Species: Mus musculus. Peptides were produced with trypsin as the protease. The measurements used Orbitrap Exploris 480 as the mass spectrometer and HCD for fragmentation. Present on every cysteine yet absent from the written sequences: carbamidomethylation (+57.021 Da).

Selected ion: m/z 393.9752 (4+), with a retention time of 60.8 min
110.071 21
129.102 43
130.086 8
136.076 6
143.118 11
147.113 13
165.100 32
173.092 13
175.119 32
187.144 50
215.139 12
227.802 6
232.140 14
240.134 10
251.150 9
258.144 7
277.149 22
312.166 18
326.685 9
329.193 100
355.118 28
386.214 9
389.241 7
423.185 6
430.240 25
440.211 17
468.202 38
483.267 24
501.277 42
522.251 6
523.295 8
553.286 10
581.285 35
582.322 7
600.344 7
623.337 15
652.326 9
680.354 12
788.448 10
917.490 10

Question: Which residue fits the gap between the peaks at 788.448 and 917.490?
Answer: Spacing 129.042 -> glutamate (E), residue mass 129.043.

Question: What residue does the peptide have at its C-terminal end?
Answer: Residue: lysine (K).

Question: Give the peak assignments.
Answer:
147.113 → y1 +K
389.241 → y3 +LE
788.448 → y7
917.490 → y8 +E
523.295 → y9^2 +K
623.337 → y11^2 +AE
215.139 → b2 +LT
129.102 → y1-18
130.086 → y1-17
258.144 → y2-18
386.214 → y7-17^2
187.144 → a2

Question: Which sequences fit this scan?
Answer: LTIAEKEAEAKLEK (0.99)
Probable second peptide in the scan: GCHLLVATPGR [z=3] - y1 175.119, y2 232.140, y3 329.193, b3 355.118, y4 430.240, b4 468.202, y5 501.277, b5 581.285, y6 600.344, b6 680.354